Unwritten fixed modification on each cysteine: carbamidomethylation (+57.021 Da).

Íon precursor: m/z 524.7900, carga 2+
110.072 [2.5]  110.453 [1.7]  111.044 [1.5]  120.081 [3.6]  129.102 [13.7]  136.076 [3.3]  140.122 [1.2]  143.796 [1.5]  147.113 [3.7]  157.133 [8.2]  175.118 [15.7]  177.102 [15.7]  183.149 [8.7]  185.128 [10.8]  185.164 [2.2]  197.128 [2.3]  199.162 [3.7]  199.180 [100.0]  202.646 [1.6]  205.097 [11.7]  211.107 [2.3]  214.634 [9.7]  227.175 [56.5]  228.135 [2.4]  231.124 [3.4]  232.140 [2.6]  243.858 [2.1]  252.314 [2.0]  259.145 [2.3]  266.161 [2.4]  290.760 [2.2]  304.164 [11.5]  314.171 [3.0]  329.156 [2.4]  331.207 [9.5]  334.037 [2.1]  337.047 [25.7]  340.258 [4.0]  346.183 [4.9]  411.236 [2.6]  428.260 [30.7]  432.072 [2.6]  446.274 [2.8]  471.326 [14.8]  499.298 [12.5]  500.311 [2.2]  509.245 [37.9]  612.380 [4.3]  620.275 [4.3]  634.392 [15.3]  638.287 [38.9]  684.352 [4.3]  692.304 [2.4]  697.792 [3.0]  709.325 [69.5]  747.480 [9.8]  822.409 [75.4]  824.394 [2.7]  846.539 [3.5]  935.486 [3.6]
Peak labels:
175.12,y1+ +R
232.14,y2+ +G
346.18,y3+ +N
509.25,y4+ +Y
638.29,y5+ +E
709.33,y6+ +A
822.41,y7+ +L
935.49,y8+ +L
227.18,b2+ +LL
340.26,b3+ +L
329.16,y3-NH3+
620.28,y5-H2O+
692.30,y6-NH3+
199.18,a2+
157.13,internal-LA-CO
185.13,internal-LA
314.17,internal-LAE
136.08,Imm-Y
First choice: LLLAEYNGR
Reliability: 99%
Theoretical neutral mass: 1047.5713 Da
Explained intensity: 63%
Cleavages seen: 8 of 8
Organism: Homo sapiens
Precursor neutral mass: 1047.565 Da

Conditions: The biological source of the sample is Homo sapiens. For these spectra the fragmentation method was HCD.